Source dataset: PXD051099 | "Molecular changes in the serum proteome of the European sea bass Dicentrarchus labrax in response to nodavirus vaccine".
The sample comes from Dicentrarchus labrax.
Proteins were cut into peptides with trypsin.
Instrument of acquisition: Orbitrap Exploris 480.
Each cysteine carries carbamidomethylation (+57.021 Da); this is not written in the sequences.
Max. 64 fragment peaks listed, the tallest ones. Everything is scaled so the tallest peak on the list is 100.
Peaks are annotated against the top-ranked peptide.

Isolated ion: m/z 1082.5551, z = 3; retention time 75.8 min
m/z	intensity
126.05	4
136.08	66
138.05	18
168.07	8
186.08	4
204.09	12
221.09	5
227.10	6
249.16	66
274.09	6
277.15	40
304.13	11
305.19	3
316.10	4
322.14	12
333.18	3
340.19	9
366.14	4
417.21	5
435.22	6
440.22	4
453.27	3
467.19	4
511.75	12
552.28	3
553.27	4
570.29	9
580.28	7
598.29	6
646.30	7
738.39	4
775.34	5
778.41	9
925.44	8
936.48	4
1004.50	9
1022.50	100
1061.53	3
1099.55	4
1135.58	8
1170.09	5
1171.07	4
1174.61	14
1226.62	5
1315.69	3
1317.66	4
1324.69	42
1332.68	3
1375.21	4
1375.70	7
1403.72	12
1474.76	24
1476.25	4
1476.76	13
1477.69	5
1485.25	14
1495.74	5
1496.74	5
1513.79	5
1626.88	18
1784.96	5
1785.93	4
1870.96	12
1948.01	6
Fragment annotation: y8 = 1022.50 | immonium Y = 136.08 | a2 = 249.16 | y23^2 = 1324.69 | b2 = 277.15 | y12 = 1474.76 | y26^2 = 1485.25 | y16 = 1870.96 | y25^2 = 1403.72 | int(YGT) = 322.14 | y8^2 = 511.75 | int(YGT-H2O) = 304.13 | a5 = 570.29 | y13-H2O^2 = 778.41 | int(PEI) = 340.19 | y9 = 1135.58 | y7 = 925.44 | b5-H2O = 580.28 | int(PPCYK) = 646.30 | int(LYGT) = 435.22 | b5 = 598.29 | int(PE) = 227.10 | y20^2 = 1170.09 | y21^2 = 1226.62 | int(YG) = 221.09 | int(PPCYKE) = 775.34 | y24^2 = 1375.21 | y26-H2O^2 = 1476.25 | y23-H2O^2 = 1315.69 | int(PEII) = 453.27
Call: YLYGTPVITTEHPE(+14.02)GVPEIIPPCYKETK - speculative